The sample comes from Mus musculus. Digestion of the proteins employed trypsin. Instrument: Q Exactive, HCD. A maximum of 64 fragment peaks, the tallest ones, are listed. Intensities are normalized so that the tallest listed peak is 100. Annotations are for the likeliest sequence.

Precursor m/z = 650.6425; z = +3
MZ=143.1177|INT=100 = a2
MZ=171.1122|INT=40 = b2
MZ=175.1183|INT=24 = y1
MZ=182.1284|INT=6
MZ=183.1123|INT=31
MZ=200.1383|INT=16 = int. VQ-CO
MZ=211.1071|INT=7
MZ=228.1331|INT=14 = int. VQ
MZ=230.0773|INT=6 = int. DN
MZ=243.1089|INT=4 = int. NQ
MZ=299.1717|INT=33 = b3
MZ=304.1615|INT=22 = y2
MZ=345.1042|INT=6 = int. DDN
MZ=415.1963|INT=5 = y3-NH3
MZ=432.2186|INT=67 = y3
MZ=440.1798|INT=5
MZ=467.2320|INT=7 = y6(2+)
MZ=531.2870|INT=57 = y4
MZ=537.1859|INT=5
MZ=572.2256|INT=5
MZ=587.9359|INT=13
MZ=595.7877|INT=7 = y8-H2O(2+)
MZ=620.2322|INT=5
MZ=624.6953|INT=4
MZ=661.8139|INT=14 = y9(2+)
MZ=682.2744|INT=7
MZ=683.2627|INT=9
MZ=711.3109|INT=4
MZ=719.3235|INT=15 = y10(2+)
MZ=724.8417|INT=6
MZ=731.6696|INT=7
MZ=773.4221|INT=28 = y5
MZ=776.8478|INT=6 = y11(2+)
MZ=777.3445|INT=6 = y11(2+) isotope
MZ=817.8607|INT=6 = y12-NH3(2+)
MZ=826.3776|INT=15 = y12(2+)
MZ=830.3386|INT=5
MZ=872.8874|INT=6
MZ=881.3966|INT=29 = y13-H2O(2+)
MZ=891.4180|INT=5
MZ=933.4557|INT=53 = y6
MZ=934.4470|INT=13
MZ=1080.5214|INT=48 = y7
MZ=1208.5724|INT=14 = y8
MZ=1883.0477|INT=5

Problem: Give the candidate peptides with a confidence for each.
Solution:
* AVQVDDNQFC(+57.02)K(+114.04)VQER - very strong, 99%

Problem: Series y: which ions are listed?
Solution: y1, y2, y3, y4, y5, y6, y7, y8, y9, y10, y11 and y12.

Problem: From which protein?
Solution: Suppressor of IKBKE 1 (Sike1, Q9CPR7), residues 155 to 169.